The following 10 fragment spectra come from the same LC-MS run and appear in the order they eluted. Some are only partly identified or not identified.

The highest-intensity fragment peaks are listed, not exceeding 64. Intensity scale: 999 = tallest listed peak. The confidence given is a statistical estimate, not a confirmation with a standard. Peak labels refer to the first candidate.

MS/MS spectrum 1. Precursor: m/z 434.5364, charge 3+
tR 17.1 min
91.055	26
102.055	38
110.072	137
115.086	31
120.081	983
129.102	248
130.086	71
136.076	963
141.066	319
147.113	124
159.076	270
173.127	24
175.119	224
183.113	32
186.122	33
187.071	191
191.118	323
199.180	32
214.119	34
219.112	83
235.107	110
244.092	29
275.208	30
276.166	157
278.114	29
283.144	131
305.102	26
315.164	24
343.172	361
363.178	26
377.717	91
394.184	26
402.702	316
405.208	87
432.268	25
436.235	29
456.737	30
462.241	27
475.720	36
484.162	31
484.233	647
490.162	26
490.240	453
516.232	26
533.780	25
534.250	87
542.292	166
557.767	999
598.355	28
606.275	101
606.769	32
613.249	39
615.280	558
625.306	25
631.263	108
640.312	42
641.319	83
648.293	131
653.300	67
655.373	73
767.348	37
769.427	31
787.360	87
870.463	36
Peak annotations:
y1 +R: 175.119
y3 +TR: 432.268
y6++ +NEE: 402.702
y7++ +Y: 484.233
y8++ +F: 557.767
y9++ +D: 615.280
b2 +AD: 187.071
y6-NH3++: 394.184
y7-NH3++: 475.720
y9-H2O++: 606.275
y9-NH3++: 606.769
a2: 159.076
int. NE: 244.092
int. YN: 278.114
E immonium: 102.055
F immonium: 120.081
Y immonium: 136.076
Candidate: ADFYNEETRR via the M+1 peak, 0.99
Organism: Psylliodes chrysocephalus

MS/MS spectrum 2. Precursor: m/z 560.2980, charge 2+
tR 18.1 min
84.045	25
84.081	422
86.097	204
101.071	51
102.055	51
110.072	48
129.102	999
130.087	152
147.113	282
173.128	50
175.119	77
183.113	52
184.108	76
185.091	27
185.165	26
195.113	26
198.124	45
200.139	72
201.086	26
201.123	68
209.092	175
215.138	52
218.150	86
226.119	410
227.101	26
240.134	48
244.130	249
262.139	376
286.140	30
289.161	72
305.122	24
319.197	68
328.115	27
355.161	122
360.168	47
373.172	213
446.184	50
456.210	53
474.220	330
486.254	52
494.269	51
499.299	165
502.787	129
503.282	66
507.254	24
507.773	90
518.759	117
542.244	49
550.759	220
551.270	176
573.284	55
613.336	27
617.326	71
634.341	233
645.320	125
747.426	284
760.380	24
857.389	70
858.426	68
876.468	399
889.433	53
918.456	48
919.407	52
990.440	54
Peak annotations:
y1 +K: 147.113
y2 +A: 218.150
y3 +T: 319.197
y6 +SS(fo)L: 634.341
y7 +I: 747.426
y8 +E: 876.468
y9++ +K: 502.787
b2 +DK: 244.130
b3 +E: 373.172
b4 +I: 486.254
b5 +S: 573.284
y1-H2O: 129.102
y1-NH3: 130.087
y2-H2O: 200.139
y2-NH3: 201.123
y9-NH3++: 494.269
b2-H2O: 226.119
b2-NH3: 227.101
b3-H2O: 355.161
E-H2O immonium: 84.045
K-NH3 immonium: 84.081
L/I immonium: 86.097
E immonium: 102.055
Candidate: DKEISS(fo)LTAK, 0.70; alternatively DKEIS(fo)SLTAK, 0.15
The site of the modification is ambiguous.
Organism: Psylliodes chrysocephalus

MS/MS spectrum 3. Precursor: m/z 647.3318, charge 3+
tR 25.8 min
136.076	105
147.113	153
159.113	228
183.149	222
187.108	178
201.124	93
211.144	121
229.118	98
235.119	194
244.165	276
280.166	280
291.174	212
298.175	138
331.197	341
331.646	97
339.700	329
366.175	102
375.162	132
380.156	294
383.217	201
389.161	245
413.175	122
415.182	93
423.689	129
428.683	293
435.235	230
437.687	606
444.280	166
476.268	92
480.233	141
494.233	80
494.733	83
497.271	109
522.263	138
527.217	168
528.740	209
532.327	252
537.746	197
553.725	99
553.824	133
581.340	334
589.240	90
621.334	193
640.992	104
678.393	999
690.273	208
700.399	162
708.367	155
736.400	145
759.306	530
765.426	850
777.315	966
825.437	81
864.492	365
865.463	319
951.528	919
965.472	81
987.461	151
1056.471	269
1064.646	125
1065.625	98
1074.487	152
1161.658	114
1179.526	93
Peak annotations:
y1 +K: 147.113
y2 +P: 244.165
y3 +S: 331.197
y4 +L: 444.280
y5 +H: 581.340
y5++: 291.174
y6 +P: 678.393
y6++: 339.700
y7 +S: 765.426
y7++: 383.217
y8 +V: 864.492
y9 +S: 951.528
y9++: 476.268
y11 +PL: 1161.658
b4: 413.175
b5 +N: 527.217
b7 +YS: 777.315
b7++: 389.161
b8++ +P: 437.687
b9 +L: 987.461
b9++: 494.233
b10 +S: 1074.487
b10++: 537.746
b7-H2O: 759.306
b7-H2O++: 380.156
b8-H2O++: 428.683
b10-H2O: 1056.471
b10-H2O++: 528.740
p-NH3+++: 640.992
int. SV-CO: 159.113
int. PL-CO: 183.149
int. SV: 187.108
int. LS: 201.124
int. PL: 211.144
int. PH: 235.119
int. SPL-H2O: 280.166
int. SPL: 298.175
int. SPHL: 435.235
Y immonium: 136.076
b9++ M+1: 494.733
Candidate: TSSHNYSPLSVSPHLSPK via the M+2 peak, 0.99
Organism: Psylliodes chrysocephalus

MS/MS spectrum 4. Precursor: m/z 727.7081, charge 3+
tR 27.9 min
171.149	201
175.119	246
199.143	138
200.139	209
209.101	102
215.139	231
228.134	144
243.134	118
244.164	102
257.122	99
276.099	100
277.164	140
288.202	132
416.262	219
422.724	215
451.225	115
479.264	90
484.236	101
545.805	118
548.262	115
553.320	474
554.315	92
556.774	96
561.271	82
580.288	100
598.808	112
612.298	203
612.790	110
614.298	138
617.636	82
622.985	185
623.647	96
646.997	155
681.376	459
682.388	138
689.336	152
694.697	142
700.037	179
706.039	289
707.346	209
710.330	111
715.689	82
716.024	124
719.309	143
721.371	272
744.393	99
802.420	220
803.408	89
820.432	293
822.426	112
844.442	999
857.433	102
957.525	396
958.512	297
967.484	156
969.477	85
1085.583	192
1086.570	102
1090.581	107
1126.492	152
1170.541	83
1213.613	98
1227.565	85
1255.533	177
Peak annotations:
y1 +R: 175.119
y2 +L: 288.202
y3 +Q: 416.262
y4 +H: 553.320
y4++: 277.164
y5 +Q: 681.376
y6 +Y: 844.442
y6++: 422.724
y7 +I: 957.525
y7++: 479.264
y8 +Q: 1085.583
y14+++: 622.985
y15++ +A: 969.477
b2 +EL: 243.134
b4 +AH: 451.225
b6 +QQ: 707.346
b7 +I: 820.432
b8++ +M(ox): 484.236
b9++ +Q: 548.262
b10++ +Q: 612.298
y9-NH3++: 598.808
b5-H2O: 561.271
b6-H2O: 689.336
b7-H2O: 802.420
b7-NH3: 803.408
a2: 215.139
p-CH4SO+++: 706.039
p-H2O+++: 721.371
int. AH: 209.101
int. QQ: 257.122
int. M(ox)Q: 276.099
Candidate: ELAHQQIM(ox)QQIYQHQLR via the M+1 peak, 0.99
Organism: Psylliodes chrysocephalus

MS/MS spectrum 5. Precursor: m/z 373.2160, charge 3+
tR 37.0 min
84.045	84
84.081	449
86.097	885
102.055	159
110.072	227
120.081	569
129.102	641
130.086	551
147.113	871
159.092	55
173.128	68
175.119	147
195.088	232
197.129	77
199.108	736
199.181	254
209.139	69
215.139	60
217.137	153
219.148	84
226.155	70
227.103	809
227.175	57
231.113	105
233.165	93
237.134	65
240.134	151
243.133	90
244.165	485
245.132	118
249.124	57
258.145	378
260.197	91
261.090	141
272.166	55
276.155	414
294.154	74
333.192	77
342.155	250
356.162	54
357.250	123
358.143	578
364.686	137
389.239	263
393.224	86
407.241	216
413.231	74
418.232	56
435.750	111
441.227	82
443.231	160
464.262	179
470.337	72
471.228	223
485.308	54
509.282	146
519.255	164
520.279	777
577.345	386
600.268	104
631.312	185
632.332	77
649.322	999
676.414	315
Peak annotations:
y1 +R: 175.119
y3 +AF: 393.224
y4 +A: 464.262
y5 +L: 577.345
y6 +V: 676.414
y7++ +H: 407.241
y8++ +G: 435.750
y9++ +F: 509.282
b4: 441.227
a2: 219.148
a4: 413.231
int. GHV: 294.154
int. FGH: 342.155
L/I immonium: 86.097
H immonium: 110.072
F immonium: 120.081
Candidate: VFGHVLAAFR via the M+1 peak, 0.99
Organism: Psylliodes chrysocephalus

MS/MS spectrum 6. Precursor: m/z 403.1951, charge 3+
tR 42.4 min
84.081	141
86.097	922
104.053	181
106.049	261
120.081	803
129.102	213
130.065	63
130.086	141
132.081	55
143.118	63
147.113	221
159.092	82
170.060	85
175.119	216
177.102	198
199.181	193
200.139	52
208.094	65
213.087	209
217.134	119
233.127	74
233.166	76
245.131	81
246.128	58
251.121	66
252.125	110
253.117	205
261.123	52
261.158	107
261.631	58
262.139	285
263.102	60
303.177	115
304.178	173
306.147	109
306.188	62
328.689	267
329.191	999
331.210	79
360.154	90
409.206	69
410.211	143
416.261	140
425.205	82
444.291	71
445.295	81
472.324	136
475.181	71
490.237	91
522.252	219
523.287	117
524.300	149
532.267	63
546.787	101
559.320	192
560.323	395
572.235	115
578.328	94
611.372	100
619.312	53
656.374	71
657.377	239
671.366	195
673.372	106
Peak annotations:
y1 +K: 147.113
y2 +D: 262.139
y3 +Y: 425.205
y4 +P: 522.252
y4++: 261.631
b2 +FD: 263.102
b3 +P: 360.154
b4 +D: 475.181
b5 +P: 572.235
y1-H2O: 129.102
y1-NH3: 130.086
y4-NH3++: 253.117
K-NH3 immonium: 84.081
L/I immonium: 86.097
F immonium: 120.081
Candidate: FDPDPLPYDK via the M+1 peak, 0.99
Organism: Psylliodes chrysocephalus

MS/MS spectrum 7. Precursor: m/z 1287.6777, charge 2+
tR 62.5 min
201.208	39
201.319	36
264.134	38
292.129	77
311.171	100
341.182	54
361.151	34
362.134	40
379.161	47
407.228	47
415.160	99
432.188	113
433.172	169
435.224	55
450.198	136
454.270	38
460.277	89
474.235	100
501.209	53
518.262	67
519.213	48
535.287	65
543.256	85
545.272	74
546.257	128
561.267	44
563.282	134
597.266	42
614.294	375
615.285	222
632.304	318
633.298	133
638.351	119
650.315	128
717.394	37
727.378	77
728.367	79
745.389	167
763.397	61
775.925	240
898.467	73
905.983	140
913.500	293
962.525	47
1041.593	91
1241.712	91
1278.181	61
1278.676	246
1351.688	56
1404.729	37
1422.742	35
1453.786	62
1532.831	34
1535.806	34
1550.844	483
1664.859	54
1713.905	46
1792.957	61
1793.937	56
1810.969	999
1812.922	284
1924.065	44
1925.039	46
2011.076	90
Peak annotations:
y4: 460.277
y8: 913.500
y9 +K: 1041.593
y11 +TV: 1241.712
y13 +PD: 1453.786
y14 +P: 1550.844
y14++: 775.925
y15 +Y: 1713.905
y16 +P: 1810.969
y16++: 905.983
y17++ +I: 962.525
y18 +S: 2011.076
b2 +QY: 292.129
b3 +S: 379.161
b4 +A: 450.198
b5 +I: 563.282
b6 +S: 650.315
b7 +I: 763.397
y14-H2O: 1532.831
y16-H2O: 1792.957
y16-NH3: 1793.937
b3-H2O: 361.151
b3-NH3: 362.134
b4-H2O: 432.188
b4-NH3: 433.172
b5-H2O: 545.272
b5-NH3: 546.257
b6-H2O: 632.304
b7-H2O: 745.389
a2: 264.134
a5: 535.287
p-H2O++: 1278.181
p-NH3++: 1278.676
int. YSAI: 435.224
int. PPDTVK: 638.351
Candidate: QYSAISIPYPPDTVKPQLDALEK via the M+1 peak, 0.99
Organism: Psylliodes chrysocephalus

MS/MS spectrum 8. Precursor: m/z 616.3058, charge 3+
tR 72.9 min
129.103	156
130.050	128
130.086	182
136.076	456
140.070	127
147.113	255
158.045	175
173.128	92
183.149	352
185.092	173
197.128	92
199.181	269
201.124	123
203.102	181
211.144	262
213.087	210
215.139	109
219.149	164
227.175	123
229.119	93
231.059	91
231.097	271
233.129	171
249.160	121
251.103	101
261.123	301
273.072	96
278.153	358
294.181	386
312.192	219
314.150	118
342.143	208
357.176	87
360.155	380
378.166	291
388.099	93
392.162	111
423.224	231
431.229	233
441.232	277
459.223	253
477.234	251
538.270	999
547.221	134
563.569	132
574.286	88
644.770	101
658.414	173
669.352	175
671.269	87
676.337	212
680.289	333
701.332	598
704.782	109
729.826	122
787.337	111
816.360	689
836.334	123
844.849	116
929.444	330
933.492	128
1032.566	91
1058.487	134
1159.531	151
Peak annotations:
y1 +K: 147.113
y2 +M: 278.153
y4 +PY: 538.270
y5 +Y: 701.332
y6 +D: 816.360
y7 +I: 929.444
y8 +E: 1058.487
y9 +T: 1159.531
b2 +ET: 231.097
b3 +F: 378.166
b4 +V: 477.234
b5 +P: 574.286
y1-H2O: 129.103
y1-NH3: 130.086
y2-NH3: 261.123
y11-H2O++: 676.337
b2-H2O: 213.087
b3-H2O: 360.155
b4-H2O: 459.223
a2: 203.102
int. PL-CO: 183.149
int. VP: 197.128
int. ID-CO: 201.124
int. PL: 211.144
int. LT: 215.139
int. ID: 229.119
int. PLT-H2O: 294.181
int. PLT: 312.192
int. PYM: 392.162
int. PLTE: 441.232
Y immonium: 136.076
Candidate: ETFVPLTEIDYPYMK via the M+1 peak, 0.99
Organism: Psylliodes chrysocephalus

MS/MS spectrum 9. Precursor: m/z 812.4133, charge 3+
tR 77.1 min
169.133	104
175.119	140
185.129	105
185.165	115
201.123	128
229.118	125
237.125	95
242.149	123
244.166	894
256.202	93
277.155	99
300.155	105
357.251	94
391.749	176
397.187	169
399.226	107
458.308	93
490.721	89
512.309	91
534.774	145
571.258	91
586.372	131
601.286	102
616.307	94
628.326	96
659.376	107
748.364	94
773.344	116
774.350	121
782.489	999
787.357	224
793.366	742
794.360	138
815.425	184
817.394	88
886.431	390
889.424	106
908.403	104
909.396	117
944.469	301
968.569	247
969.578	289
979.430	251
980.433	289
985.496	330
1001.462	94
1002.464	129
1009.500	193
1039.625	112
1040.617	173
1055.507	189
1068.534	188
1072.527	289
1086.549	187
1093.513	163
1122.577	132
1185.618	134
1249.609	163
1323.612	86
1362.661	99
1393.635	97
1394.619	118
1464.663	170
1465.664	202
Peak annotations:
y2 +PK: 244.166
y3 +L: 357.251
y7: 815.425
y8 +E: 944.469
y9 +Q: 1072.527
y10 +L: 1185.618
b5: 601.286
b6 +W: 787.357
b7 +V: 886.431
b8 +V: 985.496
b9 +T: 1086.549
b10 +Y: 1249.609
y9-NH3: 1055.507
b9-H2O: 1068.534
b9-H2O++: 534.774
b10-H2O++: 616.307
Candidate: KDELDWVVTYLQEENNTLPK via the M+1 peak, 0.99
Organism: Psylliodes chrysocephalus

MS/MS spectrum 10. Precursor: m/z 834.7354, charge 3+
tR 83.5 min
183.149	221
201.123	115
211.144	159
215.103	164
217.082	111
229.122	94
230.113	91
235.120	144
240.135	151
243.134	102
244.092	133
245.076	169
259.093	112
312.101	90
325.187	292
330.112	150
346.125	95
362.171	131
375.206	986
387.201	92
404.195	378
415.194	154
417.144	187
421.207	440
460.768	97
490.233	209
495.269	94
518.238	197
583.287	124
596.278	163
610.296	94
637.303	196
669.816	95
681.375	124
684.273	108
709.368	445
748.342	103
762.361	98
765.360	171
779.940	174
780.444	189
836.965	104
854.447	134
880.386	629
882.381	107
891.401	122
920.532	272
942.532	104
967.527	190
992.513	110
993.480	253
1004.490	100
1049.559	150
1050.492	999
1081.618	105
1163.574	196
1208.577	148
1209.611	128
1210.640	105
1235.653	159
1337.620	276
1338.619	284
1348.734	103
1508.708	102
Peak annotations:
y3 +PMK: 375.206
y4 +D: 490.233
y5 +F: 637.303
y6 +Q: 765.360
y7 +D: 880.386
y8 +L: 993.480
y9 +G: 1050.492
y10 +L: 1163.574
y13 +TDE: 1508.708
b2 +VD: 215.103
b3 +F: 362.171
b5 +PH: 596.278
b6 +L: 709.368
b10: 1208.577
b11 +E: 1337.620
y6-NH3: 748.342
a6: 681.375
int. LP-CO: 183.149
int. LP: 211.144
int. TD: 217.082
int. PH: 235.120
int. EL: 243.134
int. DQ: 244.092
int. DE: 245.076
int. TDE: 346.125
int. FPHL: 495.269
b11 M+1: 1338.619
Candidate: VDFPHLPWTDELGLDQFDPMK via the M+2 peak, 0.99
Organism: Psylliodes chrysocephalus

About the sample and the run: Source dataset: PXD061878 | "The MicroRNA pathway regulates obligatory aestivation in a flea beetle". This one is from Psylliodes chrysocephalus. The sample: material: whole body, adult females (pool of 4). Digestion was done with trypsin. Mass spectrometer: Q Exactive. Fragmentation method: HCD.